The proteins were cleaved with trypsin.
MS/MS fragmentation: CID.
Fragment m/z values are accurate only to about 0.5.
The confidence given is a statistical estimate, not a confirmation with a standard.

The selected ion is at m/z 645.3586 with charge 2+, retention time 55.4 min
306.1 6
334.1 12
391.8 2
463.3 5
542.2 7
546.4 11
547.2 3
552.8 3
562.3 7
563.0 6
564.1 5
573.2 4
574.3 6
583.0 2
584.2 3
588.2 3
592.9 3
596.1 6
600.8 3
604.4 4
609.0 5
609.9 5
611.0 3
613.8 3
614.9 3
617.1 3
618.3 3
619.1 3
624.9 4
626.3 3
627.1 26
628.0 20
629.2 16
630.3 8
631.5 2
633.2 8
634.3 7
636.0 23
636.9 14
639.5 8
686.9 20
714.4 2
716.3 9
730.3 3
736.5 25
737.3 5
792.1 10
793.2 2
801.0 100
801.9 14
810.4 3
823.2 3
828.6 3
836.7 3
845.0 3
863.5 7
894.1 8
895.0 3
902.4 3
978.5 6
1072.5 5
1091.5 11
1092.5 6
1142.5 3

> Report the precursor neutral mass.
The calculation (m/z − 1.00728) × 2 returns 1288.703 Da.

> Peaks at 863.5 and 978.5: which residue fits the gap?
Observed difference: 115.0. Matching residue: aspartate (D). Residue mass: 115.0.

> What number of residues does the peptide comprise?
12 residues.

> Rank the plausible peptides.
VVLDFSSPNIAK
Confidence: 99%

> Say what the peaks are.
y5 542.2; y10 2+ or a5 546.4; b5 574.3; y7 716.3; b7-H2O 730.3; y8 863.5; y9 978.5; b10 1072.5; y10 1091.5; y10 isotope 1092.5

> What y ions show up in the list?
y5, y7, y8, y9 and y10.

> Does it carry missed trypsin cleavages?
None.

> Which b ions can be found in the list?
b5 and b10.

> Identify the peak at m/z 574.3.
The ion observed at m/z 574.3 is b5. It represents the first 5 residues (VVLDF), charge 1+.